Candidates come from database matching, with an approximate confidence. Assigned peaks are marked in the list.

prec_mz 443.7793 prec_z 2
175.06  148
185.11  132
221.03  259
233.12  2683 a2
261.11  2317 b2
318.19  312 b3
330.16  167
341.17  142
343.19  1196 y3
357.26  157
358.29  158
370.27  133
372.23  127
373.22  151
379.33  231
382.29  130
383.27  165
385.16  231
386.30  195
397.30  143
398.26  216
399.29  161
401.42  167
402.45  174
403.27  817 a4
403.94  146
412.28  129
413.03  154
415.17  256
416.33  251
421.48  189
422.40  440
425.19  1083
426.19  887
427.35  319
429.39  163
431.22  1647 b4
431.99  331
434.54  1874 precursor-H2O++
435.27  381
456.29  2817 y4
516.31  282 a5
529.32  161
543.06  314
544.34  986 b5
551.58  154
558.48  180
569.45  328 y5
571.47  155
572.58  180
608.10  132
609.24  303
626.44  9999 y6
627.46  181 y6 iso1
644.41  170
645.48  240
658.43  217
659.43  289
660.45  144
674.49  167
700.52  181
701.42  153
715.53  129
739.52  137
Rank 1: FIGIIPAR
How sure: confident, 99%
Modifications: none; Precursor error: +0.5 ppm; Bonds covered: 4 of 7; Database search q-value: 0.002; Residues the ladder does not order: F1-I2, P6-R8

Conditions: Cleavage enzyme: trypsin. Acquisition details: instrument LTQ Orbitrap Velos, fragmentation CID. The fragment scans are low resolution (about ±0.5 m/z).